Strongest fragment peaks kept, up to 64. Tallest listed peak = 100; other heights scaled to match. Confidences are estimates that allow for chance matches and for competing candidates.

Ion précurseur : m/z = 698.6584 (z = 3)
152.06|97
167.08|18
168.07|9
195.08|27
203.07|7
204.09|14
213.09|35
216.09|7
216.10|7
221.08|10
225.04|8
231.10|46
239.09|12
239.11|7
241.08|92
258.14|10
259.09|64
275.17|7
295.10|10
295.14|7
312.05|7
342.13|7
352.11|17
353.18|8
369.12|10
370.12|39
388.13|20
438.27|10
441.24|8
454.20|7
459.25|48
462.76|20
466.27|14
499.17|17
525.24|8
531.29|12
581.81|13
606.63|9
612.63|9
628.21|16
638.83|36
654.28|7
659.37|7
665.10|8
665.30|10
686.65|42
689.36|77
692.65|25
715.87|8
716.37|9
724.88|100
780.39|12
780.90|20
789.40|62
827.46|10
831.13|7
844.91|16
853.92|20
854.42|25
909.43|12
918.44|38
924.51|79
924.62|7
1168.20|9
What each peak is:
mz,ion
275.17,y2 +QK
459.25,y4 +PS
659.37,y6 +SL
827.46,y8 +PA
924.51,y9 +P
462.76,y9 2+
531.29,y10 2+ +H
581.81,y11 2+ +T
638.83,y12 2+ +N
689.36,y13 2+ +T
724.88,y14 2+ +A
789.40,y15 2+ +E
853.92,y16 2+ +E
918.44,y17 2+ +E
612.63,y17 3+
259.09,b2 +EE
388.13,b3 +E
258.14,y2-NH3
441.24,y4-H2O
715.87,y14-H2O 2+
716.37,y14-NH3 2+
780.39,y15-H2O 2+
844.91,y16-H2O 2+
909.43,y17-H2O 2+
241.08,b2-H2O
370.12,b3-H2O
499.17,b4-H2O
628.21,b5-H2O
231.10,a2
692.65,p-H2O 3+
216.10,internal TN
239.11,internal TH
353.18,internal PPAS
454.20,internal TNTH
466.27,internal PPASL
780.90,y15-H2O 2+ isotope
854.42,y16 2+ isotope
Best candidate: EEEEEATNTHPPASLPSQK
ID confidence: 0.99
PTMs: none; Molecular formula: C87H136N24O36; Bonds covered: 13 of 18; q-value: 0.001; Precursor neutral mass: 2092.953 Da

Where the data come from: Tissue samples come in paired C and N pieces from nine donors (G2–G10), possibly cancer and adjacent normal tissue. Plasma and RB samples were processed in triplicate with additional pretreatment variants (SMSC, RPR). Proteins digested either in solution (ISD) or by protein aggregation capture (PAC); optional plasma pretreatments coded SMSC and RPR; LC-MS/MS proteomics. The peptides result from digestion with trypsin. MS2 fragmentation method: HCD.